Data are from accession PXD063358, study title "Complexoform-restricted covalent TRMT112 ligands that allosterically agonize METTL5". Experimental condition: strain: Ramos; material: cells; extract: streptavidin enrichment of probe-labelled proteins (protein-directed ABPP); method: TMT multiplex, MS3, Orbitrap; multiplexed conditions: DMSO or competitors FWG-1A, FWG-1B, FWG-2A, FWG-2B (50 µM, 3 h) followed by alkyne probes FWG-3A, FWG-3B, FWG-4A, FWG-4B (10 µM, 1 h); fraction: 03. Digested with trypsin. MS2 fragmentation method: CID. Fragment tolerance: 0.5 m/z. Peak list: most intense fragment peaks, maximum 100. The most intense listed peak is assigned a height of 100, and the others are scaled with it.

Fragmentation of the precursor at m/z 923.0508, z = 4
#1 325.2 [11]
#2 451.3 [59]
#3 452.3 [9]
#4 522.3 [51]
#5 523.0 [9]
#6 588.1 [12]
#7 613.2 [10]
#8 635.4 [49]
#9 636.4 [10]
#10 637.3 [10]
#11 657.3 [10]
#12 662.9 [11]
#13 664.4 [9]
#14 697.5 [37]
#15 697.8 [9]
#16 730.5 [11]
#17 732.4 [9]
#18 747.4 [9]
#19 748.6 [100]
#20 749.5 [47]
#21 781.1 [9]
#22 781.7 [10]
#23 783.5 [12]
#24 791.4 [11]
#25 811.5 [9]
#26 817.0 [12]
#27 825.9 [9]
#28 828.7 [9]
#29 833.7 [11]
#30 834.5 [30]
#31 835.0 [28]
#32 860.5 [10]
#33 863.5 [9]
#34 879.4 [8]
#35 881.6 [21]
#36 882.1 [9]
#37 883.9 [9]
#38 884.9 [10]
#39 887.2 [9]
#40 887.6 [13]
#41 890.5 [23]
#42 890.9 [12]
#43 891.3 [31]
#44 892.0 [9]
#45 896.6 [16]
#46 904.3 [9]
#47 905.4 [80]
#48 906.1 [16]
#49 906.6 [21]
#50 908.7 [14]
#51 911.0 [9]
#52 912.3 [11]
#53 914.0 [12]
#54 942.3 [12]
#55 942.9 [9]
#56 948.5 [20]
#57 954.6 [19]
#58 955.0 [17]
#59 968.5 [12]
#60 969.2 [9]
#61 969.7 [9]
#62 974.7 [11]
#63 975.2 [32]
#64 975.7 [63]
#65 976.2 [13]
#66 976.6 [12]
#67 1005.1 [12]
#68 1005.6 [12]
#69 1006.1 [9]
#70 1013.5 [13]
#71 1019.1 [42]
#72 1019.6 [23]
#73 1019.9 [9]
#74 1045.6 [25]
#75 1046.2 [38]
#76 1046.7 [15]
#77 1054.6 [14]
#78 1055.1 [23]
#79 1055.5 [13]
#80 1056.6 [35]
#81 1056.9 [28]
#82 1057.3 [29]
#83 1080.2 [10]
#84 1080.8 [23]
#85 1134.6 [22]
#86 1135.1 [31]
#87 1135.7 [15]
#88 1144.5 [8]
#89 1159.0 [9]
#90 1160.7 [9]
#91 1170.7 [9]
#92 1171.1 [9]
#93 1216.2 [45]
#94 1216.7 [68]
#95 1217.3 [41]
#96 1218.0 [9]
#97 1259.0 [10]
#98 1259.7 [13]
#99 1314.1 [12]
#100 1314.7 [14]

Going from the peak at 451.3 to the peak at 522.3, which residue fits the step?
Spacing 71.0 -> alanine (A), residue mass 71.0.

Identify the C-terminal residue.
Lysine, K.

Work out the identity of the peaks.
| m/z | ion |
|---|---|
| 451.3 | y1 |
| 452.3 | y1 iso1 |
| 522.3 | y2 |
| 635.4 | y3 |
| 636.4 | y3 iso1 |
| 730.5 | y4-H2O |
| 748.6 | y4 |
| 749.5 | y4 iso1 |
| 834.5 | b10++ |
| 954.6 | b13++ |
| 1005.1 | b14++ |
| 1054.6 | b15++ |
| 1135.1 | b16++ |
| 1216.2 | b17++ |
| 1259.0 | y9 |
| 1314.1 | b19++ |

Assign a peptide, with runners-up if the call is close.
1. (+304.21)-K(+304.21)ITYPLGLATLGATVC(+57.02)YPVQSVIIAK(+304.21) (very high)

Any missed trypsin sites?
The number of missed sites is 1: after K1.